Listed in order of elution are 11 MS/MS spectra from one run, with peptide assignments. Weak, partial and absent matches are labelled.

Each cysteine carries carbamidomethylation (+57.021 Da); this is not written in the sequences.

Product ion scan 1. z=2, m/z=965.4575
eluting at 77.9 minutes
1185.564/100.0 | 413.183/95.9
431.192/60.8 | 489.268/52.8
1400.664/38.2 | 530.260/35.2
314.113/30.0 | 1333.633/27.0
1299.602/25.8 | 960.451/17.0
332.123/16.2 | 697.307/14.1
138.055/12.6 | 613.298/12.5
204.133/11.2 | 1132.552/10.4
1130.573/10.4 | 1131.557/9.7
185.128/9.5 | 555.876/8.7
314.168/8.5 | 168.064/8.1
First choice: FN(-17.03)SVVTNPQGHYNPSTGK
Confidence: low
Assignments:
- y2, 204.133
- b3-H2O, 314.113
- b3, 332.123
- b4-H2O, 413.183
- b4, 431.192
- y5, 489.268
- b5, 530.260
- b6-H2O, 613.298
- internal PQGHYN, 697.307
- y9, 960.451
- y11, 1185.564
- y12, 1299.602
- y13, 1400.664

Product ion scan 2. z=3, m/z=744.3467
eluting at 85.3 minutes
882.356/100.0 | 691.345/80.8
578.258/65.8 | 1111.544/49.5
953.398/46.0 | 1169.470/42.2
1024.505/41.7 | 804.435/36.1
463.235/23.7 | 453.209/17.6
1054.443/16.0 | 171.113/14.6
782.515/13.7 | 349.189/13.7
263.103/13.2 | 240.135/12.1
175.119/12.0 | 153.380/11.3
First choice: QKENGCFQQSGYLLN(+0.98)NAMK
Confidence: medium
Other contenders: QKENGCFQQSGYLLNN(+0.98)AMK (very low)
Too few site-determining ions to place the modification firmly.
Assignments, taking the likeliest candidate:
- b2-NH3, 240.135
- y3, 349.189
- y4, 463.235
- y5, 578.258
- y6, 691.345
- y7, 804.435
- y9, 1024.505
- y10, 1111.544

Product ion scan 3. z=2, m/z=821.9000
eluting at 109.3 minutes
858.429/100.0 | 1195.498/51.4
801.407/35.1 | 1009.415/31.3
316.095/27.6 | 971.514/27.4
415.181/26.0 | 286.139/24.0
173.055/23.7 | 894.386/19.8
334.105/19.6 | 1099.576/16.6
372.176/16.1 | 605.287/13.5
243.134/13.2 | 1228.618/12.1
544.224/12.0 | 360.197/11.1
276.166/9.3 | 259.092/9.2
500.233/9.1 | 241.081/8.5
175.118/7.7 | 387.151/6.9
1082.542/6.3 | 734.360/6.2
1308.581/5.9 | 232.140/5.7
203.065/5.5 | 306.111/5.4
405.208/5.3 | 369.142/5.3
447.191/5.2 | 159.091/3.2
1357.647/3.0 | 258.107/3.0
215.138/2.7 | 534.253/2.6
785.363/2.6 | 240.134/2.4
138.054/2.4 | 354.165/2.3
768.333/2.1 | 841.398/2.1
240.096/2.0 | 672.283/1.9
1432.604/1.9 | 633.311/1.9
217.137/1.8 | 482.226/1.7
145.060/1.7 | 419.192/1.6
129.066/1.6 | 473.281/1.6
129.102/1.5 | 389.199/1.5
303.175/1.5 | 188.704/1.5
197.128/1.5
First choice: (+43.01)-ELEEQLGPVAEETR
Confidence: fairly high
PTMs: carbamylation on the N-terminus; Precursor mass error: +0.5 ppm; Order not fixed by the main ion series: P8-V9
Assignments:
- a1, 145.060
- b1, 173.055
- y1, 175.118
- internal PV, 197.128
- internal LE-CO, 215.138
- internal EQ-H2O, 240.096
- internal EE-H2O, 241.081
- internal LE, 243.134
- internal EQ, 258.107
- internal EE, 259.092
- y2, 276.166
- b2, 286.139
- internal LEE-H2O, 354.165
- internal EEQ-H2O, 369.142
- internal LEE, 372.176
- internal EEQ, 387.151
- y3, 405.208
- b3, 415.181
- internal LEEQ, 500.233
- y4, 534.253
- b4, 544.224
- y5, 605.287
- b5, 672.283
- b6-NH3, 768.333
- b6, 785.363
- y7, 801.407
- y8-NH3, 841.398
- y8, 858.429
- y9, 971.514
- y10-NH3, 1082.542
- y10, 1099.576
- y11, 1228.618
- y12, 1357.647

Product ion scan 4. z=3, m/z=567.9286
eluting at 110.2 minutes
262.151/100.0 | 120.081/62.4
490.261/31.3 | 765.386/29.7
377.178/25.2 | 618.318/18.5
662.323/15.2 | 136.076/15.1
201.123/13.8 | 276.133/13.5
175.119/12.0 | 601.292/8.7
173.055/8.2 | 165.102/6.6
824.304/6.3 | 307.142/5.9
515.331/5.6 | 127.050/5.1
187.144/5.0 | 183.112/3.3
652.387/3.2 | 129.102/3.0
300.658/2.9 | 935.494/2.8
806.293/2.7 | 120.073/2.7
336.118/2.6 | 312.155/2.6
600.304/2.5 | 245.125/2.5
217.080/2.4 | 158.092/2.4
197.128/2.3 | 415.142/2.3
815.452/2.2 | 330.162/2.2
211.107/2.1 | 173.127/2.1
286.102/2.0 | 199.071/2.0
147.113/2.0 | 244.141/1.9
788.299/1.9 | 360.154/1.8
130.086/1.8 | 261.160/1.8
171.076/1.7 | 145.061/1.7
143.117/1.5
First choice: GDQSTDYGIFQIN(+0.98)SR
Confidence: high
PTMs: deamidation on N13; Precursor mass error: -0.1 ppm; Order not fixed by the main ion series: G1-D2, Q3-Y7
Assignments:
- Imm-F, 120.081
- Imm-Y, 136.076
- a2, 145.061
- y1-NH3, 158.092
- b2, 173.055
- y1, 175.119
- internal TD-H2O, 199.071
- internal TD, 217.080
- y2-H2O, 244.141
- y2-NH3, 245.125
- internal IF, 261.160
- y2, 262.151
- internal FQ, 276.133
- y5-H2O²⁺, 300.658
- internal DYG, 336.118
- y3-NH3, 360.154
- y3, 377.178
- y4, 490.261
- y5-H2O, 600.304
- y5-NH3, 601.292
- y5, 618.318
- y6, 765.386
- b8-H2O, 806.293
- b8, 824.304
- y8, 935.494

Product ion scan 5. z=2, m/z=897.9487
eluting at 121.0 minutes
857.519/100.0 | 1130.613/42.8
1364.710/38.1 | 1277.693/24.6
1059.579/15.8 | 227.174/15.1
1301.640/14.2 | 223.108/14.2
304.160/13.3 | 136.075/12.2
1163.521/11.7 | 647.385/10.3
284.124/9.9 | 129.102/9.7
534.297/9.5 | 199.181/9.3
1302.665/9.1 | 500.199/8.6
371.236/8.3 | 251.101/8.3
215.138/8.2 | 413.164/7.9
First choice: EATESFASDPILYRPV
Confidence: high
PTMs: none; Precursor mass error: -0.4 ppm; Specificity: one end was not made by the enzyme; Order not fixed by the main ion series: E1-E4, S8-D9, P10-I11, P15-V16
Assignments:
- Imm-Y, 136.075
- internal IL-CO, 199.181
- y2, 215.138
- internal IL, 227.174
- b3-H2O, 284.124
- y3, 371.236
- b4-H2O, 413.164
- b5-H2O, 500.199
- y4, 534.297
- y5, 647.385
- y7, 857.519
- y9, 1059.579
- y10, 1130.613
- y11, 1277.693
- y12, 1364.710

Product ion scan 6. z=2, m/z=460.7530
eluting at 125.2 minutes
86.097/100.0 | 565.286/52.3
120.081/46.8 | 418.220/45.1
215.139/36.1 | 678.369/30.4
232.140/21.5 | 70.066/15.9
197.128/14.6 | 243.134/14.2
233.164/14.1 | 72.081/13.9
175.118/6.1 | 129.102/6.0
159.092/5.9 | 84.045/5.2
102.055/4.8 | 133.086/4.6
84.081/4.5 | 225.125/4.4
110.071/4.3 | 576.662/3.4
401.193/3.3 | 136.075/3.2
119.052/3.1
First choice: ELLFWGR
Confidence: high
PTMs: none; Precursor mass error: -0.2 ppm; Specificity: one end was not made by the enzyme; Order not fixed by the main ion series: E1-L2
Assignments:
- Imm-E-H2O, 84.045
- Imm-L/I, 86.097
- a1, 102.055
- Imm-F, 120.081
- Imm-W, 159.092
- y1, 175.118
- a2, 215.139
- b2-H2O, 225.125
- y2, 232.140
- b2, 243.134
- y3-NH3, 401.193
- y3, 418.220
- y4, 565.286
- y5, 678.369

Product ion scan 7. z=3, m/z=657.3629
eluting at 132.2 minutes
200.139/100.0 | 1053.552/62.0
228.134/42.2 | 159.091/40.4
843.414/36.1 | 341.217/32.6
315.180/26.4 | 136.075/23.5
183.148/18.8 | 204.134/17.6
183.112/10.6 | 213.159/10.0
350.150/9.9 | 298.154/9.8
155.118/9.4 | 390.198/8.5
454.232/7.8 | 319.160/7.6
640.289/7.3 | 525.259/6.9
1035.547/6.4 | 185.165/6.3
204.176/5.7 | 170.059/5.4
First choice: NLIVYWKPLPINEAN(+0.98)GK
Confidence: fairly high
PTMs: deamidation on N15; Precursor mass error: -0.2 ppm; Order not fixed by the main ion series: N1-L2, V4-K7, P8-L9, P10-E13, G16-K17
Assignments:
- Imm-Y, 136.075
- Imm-W, 159.091
- internal IV-CO, 185.165
- a2, 200.139
- y2, 204.134
- internal IV, 213.159
- b2, 228.134
- internal WK, 315.180
- y3, 319.160
- b3, 341.217
- internal YW, 350.150
- y4, 390.198
- internal PINE, 454.232
- internal PINEAN(+0.98), 640.289
- y8, 843.414
- y10-H2O, 1035.547
- y10, 1053.552

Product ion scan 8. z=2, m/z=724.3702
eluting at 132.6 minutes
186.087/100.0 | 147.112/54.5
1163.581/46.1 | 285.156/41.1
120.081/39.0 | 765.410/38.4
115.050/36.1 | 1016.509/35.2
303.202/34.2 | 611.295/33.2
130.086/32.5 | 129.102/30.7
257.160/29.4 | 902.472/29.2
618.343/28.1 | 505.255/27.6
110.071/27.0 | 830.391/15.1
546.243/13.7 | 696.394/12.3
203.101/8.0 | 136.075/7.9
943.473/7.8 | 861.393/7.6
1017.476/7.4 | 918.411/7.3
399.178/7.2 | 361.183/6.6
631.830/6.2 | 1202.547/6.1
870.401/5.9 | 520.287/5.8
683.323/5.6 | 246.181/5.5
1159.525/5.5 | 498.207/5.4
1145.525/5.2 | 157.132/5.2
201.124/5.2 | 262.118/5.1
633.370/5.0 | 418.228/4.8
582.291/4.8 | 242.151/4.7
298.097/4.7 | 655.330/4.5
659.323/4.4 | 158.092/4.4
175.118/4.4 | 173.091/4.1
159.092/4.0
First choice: (+43.01)-AAVFNHFISDGVK
Confidence: fairly high
PTMs: carbamylation on the N-terminus; Precursor mass error: +0.2 ppm; Order not fixed by the main ion series: none
Assignments:
- Imm-H, 110.071
- b1, 115.050
- Imm-F, 120.081
- y1-H2O, 129.102
- y1-NH3, 130.086
- y1, 147.112
- a2, 158.092
- b2, 186.087
- internal IS, 201.124
- y2, 246.181
- a3, 257.160
- internal FN, 262.118
- b3, 285.156
- y3, 303.202
- internal VFN, 361.183
- internal FNH, 399.178
- y4, 418.228
- y5, 505.255
- internal FNHF, 546.243
- y10²⁺, 582.291
- y6, 618.343
- y11²⁺, 631.830
- a6, 655.330
- b6, 683.323
- y7, 765.410
- b7, 830.391
- y8, 902.472
- b8, 943.473
- y9, 1016.509
- b10, 1145.525
- y10, 1163.581
- b11, 1202.547

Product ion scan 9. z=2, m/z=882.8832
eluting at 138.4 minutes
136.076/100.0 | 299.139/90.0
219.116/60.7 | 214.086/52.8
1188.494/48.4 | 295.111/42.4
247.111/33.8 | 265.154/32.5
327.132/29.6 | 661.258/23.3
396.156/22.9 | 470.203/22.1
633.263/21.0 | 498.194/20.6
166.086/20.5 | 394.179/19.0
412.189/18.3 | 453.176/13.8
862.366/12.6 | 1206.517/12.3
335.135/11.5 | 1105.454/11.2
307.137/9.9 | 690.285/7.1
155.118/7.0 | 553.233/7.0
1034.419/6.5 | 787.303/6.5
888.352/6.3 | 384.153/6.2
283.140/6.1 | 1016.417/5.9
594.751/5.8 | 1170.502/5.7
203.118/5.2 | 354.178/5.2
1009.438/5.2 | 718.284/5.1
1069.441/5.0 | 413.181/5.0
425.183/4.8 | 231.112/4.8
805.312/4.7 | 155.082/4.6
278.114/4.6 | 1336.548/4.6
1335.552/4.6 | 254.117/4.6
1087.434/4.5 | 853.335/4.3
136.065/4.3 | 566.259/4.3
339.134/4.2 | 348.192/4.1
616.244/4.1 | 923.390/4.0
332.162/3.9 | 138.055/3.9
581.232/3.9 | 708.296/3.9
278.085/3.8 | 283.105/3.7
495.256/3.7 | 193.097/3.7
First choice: YYGGGYGSTQATFM(+15.99)VF
Confidence: high
PTMs: oxidation on M14; Precursor mass error: +1.0 ppm; Protein match: Complement C3 (C3, Q2UVX4); Species: Bos taurus; Specificity: one end was not made by the enzyme; Order not fixed by the main ion series: T9-Q10
Assignments:
- Imm-Y, 136.076
- y1, 166.086
- internal M(+15.99)V-CO, 219.116
- internal M(+15.99)V, 247.111
- y2, 265.154
- internal YGG, 278.114
- internal FM(+15.99), 295.111
- a2, 299.139
- b2, 327.132
- internal YGGG, 335.135
- y3-CH4SO, 348.192
- b3, 384.153
- y3-H2O, 394.179
- internal TFM(+15.99), 396.156
- y3, 412.189
- a5, 470.203
- y4-CH4SO, 495.256
- b5, 498.194
- a6, 633.263
- b6, 661.258
- a7, 690.285
- b7, 718.284
- b8-H2O, 787.303
- b8, 805.312
- b9-H2O, 888.352
- b10-H2O, 1016.417
- b10, 1034.419
- b11-H2O, 1087.434
- b11, 1105.454
- b12-H2O, 1188.494
- b12, 1206.517
- b13-H2O, 1335.552
- b13-NH3, 1336.548

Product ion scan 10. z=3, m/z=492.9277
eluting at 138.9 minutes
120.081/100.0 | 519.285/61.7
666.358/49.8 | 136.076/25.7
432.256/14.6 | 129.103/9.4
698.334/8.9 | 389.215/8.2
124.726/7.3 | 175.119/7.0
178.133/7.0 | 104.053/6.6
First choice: LETPAEGLFSSLGR
Confidence: fairly high
PTMs: none; Precursor mass error: -0.5 ppm; Order not fixed by the main ion series: L1-G7, S11-G13
Assignments:
- Imm-F, 120.081
- y1, 175.119
- y4, 432.256
- y5, 519.285
- y6, 666.358
- b7, 698.334

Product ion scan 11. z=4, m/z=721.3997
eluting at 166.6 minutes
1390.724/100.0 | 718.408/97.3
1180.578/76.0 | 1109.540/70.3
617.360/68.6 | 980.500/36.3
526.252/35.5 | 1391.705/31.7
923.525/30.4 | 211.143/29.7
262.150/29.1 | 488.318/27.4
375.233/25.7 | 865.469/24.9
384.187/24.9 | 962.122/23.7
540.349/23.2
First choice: LAQKVPTANLENVLPLAEDFTEILSR as its M+1 isotope
Confidence: fairly high
PTMs: none; Order not fixed by the main ion series: L1-V5, P6-N9, L10-L14, P15-L16, S25-R26
Assignments:
- internal LP, 211.143
- y2, 262.150
- y3, 375.233
- internal PTAN, 384.187
- y4, 488.318
- internal PLAED, 526.252
- b5, 540.349
- y5, 617.360
- y6, 718.408
- y7, 865.469
- b9, 923.525
- y8, 980.500
- y9, 1109.540
- y10, 1180.578
- y12, 1390.724

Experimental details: Digested with trypsin. The measurements were made on Q Exactive Plus.